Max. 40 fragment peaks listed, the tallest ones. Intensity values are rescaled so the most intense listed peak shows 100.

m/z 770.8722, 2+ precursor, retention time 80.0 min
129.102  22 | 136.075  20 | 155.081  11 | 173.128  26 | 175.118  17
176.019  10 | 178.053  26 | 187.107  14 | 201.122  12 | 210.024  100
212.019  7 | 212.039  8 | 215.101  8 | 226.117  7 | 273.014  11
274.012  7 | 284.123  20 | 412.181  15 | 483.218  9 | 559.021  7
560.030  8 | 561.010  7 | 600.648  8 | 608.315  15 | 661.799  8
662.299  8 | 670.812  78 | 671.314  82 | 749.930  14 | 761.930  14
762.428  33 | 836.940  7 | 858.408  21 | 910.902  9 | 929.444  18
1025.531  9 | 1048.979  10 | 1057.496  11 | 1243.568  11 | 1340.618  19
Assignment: TVPGEQASYGTFQR, high
Elemental formula: C67H101N19O23 | Monoisotopic mass: 1539.7318 Da | Precursor mass error: -1.2 ppm | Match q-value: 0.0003 | Protein: Ubiquitin carboxyl-terminal hydrolase 43 (USP43, Q70EL4) | Protein positions: 1091-1104 | Precursor neutral mass: 1539.730 Da
Assigned peaks:
y(12)++ M+1 671.31
y(12)++ 670.81
a(2) 173.13
y(7) 858.41
immonium Y 136.08
internal-PGE 284.12
y(12) 1340.62
y(8) 929.44
y(1) 175.12
internal-PGEQ 412.18
y(5) 608.32
b(2) 201.12
y(11) 1243.57
y(9) 1057.50
internal-PGEQA 483.22
y(12)-NH3++ 662.30

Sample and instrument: Organisms in this study: Homo sapiens and Mus musculus. Protein digestion was performed with trypsin. The mass spectrometer used for acquisition was Q Exactive.